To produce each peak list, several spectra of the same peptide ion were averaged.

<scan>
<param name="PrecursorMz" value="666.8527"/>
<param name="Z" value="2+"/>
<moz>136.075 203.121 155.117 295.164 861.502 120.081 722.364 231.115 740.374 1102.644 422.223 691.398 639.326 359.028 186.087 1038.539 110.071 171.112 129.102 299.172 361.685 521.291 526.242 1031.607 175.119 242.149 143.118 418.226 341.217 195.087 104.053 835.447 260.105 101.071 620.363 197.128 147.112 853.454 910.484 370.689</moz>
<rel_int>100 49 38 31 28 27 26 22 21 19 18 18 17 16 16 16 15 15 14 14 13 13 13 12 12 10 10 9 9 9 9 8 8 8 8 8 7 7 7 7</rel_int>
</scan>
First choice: HGVTMLTLGQYL
Posterior probability: 99%
Mods: none; Theoretical neutral mass: 1331.6908 Da; Share of listed intensity explained: 52%; Bond coverage: 7 of 11; Order not shown by the fragments: H1-G2, V3-M5, Y11-L12
Interpreted peaks: Imm-Q (101.071), Imm-M (104.053), Imm-H (110.071), Imm-Y (136.075), internal-LG-CO (143.118), internal-LG (171.112), internal-GQ (186.087), b2 (195.087), y2 (295.164), internal-LGQ (299.172), b7-H2O++ (361.685), b7++ (370.689), b8-H2O++ (418.226), b5 (526.242), b6 (639.326), b7-H2O (722.364), b7 (740.374), b8-H2O (835.447), b8 (853.454), b9 (910.484), b10 (1038.539)

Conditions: In terms of species, the sample is from Escherichia coli. Fragmentation technique: HCD.